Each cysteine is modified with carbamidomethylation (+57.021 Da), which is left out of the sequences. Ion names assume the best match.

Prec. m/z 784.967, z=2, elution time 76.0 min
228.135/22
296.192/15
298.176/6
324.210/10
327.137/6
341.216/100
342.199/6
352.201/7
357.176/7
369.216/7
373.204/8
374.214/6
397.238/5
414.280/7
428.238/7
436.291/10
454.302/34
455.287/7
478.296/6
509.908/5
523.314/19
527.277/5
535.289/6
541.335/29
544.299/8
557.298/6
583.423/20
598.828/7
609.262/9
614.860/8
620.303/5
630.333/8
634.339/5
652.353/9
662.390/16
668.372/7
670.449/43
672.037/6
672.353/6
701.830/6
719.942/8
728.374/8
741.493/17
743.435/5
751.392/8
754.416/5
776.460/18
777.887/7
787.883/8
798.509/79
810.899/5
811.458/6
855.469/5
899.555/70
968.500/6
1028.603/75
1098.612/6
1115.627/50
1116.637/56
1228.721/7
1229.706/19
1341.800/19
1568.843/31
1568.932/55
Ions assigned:
  583.423 y5
  670.449 y6 +S
  741.493 y7 +A
  798.509 y8 +G
  899.555 y9 +T
  1028.603 y10 +E
  1115.627 y11 +S
  1228.721 y12 +L
  614.860 y12^2
  1341.800 y13 +L
  228.135 b2 +IN
  341.216 b3 +L
  454.302 b4 +L
  541.335 b5 +S
  1098.612 y11-17
  662.390 y13-18^2
  436.291 b4-18
  968.500 b10-18
  776.460 precursor-17^2
  1568.932 precursor
  298.176 internal-SPL
  369.216 internal-ASPL
  1116.637 y11 isotope
First choice: INLLSETGASPLLIK
Est. probability: 0.99
Runners-up: none
Modified residues: none; Molecular formula: C71H125N17O22; From protein: Hypothetical lipoprotein (Fjoh_0820, A5FLS2); Protein positions: 315-329

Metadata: The sample derives from Flavobacterium johnsoniae. Experimental condition: medium: CYE medium. The digesting enzyme was trypsin. Data were collected on timsTOF Pro.